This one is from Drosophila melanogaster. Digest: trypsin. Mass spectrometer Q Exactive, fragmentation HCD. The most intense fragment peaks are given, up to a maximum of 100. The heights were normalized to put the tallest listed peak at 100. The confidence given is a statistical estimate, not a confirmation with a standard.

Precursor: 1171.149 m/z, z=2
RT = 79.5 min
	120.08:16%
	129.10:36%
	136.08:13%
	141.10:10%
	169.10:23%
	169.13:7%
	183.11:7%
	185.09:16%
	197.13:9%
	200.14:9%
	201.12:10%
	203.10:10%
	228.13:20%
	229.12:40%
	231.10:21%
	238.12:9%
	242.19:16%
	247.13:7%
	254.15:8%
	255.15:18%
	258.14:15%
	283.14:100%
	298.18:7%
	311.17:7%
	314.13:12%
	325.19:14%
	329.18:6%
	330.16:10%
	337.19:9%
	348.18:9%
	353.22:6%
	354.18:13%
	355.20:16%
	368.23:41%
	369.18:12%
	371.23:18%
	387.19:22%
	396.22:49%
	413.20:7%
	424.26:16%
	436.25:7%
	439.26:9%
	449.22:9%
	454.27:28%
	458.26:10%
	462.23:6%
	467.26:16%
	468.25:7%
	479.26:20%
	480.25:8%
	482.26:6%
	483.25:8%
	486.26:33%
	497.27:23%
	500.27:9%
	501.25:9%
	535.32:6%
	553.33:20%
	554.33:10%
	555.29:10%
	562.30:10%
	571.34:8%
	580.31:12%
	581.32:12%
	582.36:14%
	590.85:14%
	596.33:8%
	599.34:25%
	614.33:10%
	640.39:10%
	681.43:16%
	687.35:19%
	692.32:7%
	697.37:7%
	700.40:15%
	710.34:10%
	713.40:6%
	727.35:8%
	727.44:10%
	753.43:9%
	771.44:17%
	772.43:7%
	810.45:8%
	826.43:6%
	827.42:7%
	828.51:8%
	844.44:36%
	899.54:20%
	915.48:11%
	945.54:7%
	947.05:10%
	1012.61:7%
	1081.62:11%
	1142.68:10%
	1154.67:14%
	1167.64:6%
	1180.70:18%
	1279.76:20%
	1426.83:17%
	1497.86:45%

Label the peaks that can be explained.
247.13 is y2; 348.18 is y3; 449.22 is y4; 844.44 is y8; 915.48 is y9; 229.12 is b2; 330.16 is b3; 387.19 is b4; 486.26 is b5; 599.34 is b6; 727.44 is b7; 1081.62 is b11; 1180.70 is b12; 590.85 is b12^2; 1279.76 is b13; 640.39 is b13^2; 1426.83 is b14; 1497.86 is b15; 947.05 is b19^2; 826.43 is y8-18; 827.42 is y8-17; 369.18 is b4-18; 468.25 is b5-18; 581.32 is b6-18; 201.12 is a2; 458.26 is a5; 571.34 is a6; 258.14 is int(TGV); 283.14 is int(PAN); 311.17 is int(NIT-18); 329.18 is int(NIT); 354.18 is int(APAN); 355.20 is int(PGTV); 371.23 is int(TGVL); 396.22 is int(PANI); 454.27 is int(PGTVV); 497.27 is int(PANIT); 553.33 is int(PGTVVV); 120.08 is imm. F

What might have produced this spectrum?
VETGVLKPGTVVVFAPANITTEV (confidence 0.99)